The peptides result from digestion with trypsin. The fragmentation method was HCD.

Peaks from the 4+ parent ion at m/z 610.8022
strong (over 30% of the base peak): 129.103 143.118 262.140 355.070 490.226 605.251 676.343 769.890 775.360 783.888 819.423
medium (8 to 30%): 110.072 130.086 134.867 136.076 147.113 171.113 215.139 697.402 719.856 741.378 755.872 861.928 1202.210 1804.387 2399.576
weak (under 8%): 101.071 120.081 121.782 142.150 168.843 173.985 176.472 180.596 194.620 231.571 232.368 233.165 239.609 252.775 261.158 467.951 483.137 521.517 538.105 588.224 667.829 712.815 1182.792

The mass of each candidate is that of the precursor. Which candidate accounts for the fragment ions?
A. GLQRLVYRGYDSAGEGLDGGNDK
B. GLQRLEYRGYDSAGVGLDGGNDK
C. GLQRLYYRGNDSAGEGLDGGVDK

B

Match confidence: almost certain
Marked peaks:
immonium Q 101.071
y1-H2O+ 129.103
y1-NH3+ 130.086
immonium Y 136.076
a2+ 143.118
y1+ 147.113
b2+ 171.113
y2+ 262.140
y5+ 490.226
y6-NH3+ 588.224
y6+ 605.251
b11-NH3++ 667.829
b11++ 676.343
b6+ 697.402
y15++ 712.815
b12++ 719.856
y8+ 775.360
b14++ 783.888
b16++ 861.928